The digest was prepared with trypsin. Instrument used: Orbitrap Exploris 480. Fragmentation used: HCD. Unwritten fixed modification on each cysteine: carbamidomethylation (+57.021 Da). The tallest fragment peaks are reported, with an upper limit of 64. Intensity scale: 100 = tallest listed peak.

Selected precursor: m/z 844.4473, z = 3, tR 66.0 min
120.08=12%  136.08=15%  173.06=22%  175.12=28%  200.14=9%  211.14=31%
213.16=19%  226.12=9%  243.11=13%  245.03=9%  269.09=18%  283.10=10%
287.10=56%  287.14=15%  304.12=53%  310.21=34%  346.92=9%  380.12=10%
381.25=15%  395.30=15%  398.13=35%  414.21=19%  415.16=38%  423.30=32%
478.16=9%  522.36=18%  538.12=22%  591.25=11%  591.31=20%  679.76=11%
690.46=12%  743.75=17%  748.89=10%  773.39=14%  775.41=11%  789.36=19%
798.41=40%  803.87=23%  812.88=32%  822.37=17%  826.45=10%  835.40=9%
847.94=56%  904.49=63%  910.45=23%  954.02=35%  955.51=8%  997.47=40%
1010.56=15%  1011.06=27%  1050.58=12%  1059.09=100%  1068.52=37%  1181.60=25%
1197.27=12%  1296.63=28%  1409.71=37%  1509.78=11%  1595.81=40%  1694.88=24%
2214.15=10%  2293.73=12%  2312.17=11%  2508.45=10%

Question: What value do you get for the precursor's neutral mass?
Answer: The neutral mass is 2530.320 Da, from (m/z − 1.00728) × 3.

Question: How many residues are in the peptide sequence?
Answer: 23 amino acid residues.

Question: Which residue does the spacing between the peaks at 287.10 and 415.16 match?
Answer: With a residue mass of 128.06, glutamine (Q) matches the gap of 128.06.

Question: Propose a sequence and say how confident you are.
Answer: DGNQPLVIVSVLDLASHQNQLDR
Probability: 99%
Alternatives: none

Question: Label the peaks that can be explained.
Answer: 175.12 y1, 773.39 y6, 910.45 y7, 997.47 y8, 1068.52 y9, 1181.60 y10, 591.31 y10++, 1296.63 y11, 1409.71 y12, 1595.81 y14, 798.41 y14++, 1694.88 y15, 847.94 y15++, 904.49 y16++, 954.02 y17++, 1010.56 y18++, 1059.09 y19++, 173.06 b2, 287.10 b3, 415.16 b4, 1050.58 y19-NH3++, 269.09 b3-H2O, 398.13 b4-NH3, 211.14 internal-PL, 213.16 internal-LV, 226.12 internal-QP, 243.11 internal-NQ, 310.21 internal-PLV, 423.30 internal-PLVI, 522.36 internal-PLVIV, 1011.06 y18++ isotope